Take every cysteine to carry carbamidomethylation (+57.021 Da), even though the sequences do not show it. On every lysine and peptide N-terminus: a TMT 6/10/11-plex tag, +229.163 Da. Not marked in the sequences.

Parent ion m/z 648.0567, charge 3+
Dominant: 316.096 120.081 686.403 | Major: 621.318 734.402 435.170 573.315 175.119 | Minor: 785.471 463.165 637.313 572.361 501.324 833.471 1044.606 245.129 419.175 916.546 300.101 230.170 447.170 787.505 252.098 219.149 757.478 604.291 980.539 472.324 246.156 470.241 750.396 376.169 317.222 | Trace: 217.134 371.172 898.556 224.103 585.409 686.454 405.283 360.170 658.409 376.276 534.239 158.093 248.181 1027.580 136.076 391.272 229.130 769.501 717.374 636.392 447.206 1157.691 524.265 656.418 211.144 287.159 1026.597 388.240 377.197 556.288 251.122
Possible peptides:
1. TGLANVLQETTLALLR [secure, 99%]
Elemental formula: C83[13C]4H153N22[15N]O26
Theoretical neutral mass: 1941.1462 Da
Explained intensity: 29%
Cleavages seen: 12 of 15
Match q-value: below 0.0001
From protein: DUF1517 domain-containing protein (Synpcc7942_1059, Q31PD0)
Stretches of unproven order: T1-G2, A13-L15
What each peak is:
175.119	y1
472.324	y4
585.409	y5
686.454	y6
787.505	y7
916.546	y8
1044.606	y9
1157.691	y10
388.240	b2
501.324	b3
572.361	b4
686.403	b5
785.471	b6
898.556	b7
158.093	y1-NH3
769.501	y7-H2O
1027.580	y9-NH3
658.409	a5
757.478	a6
230.170	tag ion

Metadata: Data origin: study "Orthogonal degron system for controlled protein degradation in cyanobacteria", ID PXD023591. The sample analysed here came from Synechococcus elongatus PCC 7942 = FACHB-805. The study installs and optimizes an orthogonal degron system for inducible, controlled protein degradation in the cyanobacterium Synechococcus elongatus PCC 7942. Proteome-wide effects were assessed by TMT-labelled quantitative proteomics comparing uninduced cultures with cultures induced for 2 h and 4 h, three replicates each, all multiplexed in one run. Conditions of this sample: strain: PCC 7942; method: TMT labelling, nanoLC-MS/MS Q Exactive HF-X, HCD DDA; mixed conditions: uninduced, 2 h induced, 4 h induced degron system (3 replicates each). Enzymatic digestion was performed using trypsin.